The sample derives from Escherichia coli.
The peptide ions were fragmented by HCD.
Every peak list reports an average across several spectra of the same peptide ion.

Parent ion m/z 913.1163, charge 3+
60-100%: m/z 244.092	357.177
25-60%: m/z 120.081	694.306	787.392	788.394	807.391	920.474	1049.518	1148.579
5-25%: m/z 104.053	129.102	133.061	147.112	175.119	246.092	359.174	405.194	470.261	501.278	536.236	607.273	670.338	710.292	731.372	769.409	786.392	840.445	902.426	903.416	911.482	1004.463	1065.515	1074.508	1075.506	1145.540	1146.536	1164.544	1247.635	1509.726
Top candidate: DQIIEAVAAMS[Oxidation]VMDVVELISAMEEK (0.99)
Modifications: oxidation on S11
Formula: C116H197N27O42S3
Matched intensity: 61%
Bond coverage: 17 of 24
Source protein: Large ribosomal subunit protein bL12 (rplL, P0A7K2)
Position in protein: 6-30
Taxon: Escherichia coli
What each peak is:
104.05,immonium M
129.10,y1-H2O+
147.11,y1+
244.09,b2+
357.18,b3+
405.19,y3+
470.26,b4+
536.24,y4+
607.27,y5+
670.34,b6+
694.31,y6+
769.41,b7+
807.39,y7+
840.45,b8+
911.48,b9+
920.47,y8+
1049.52,y9+
1145.54,b11+
1148.58,y10+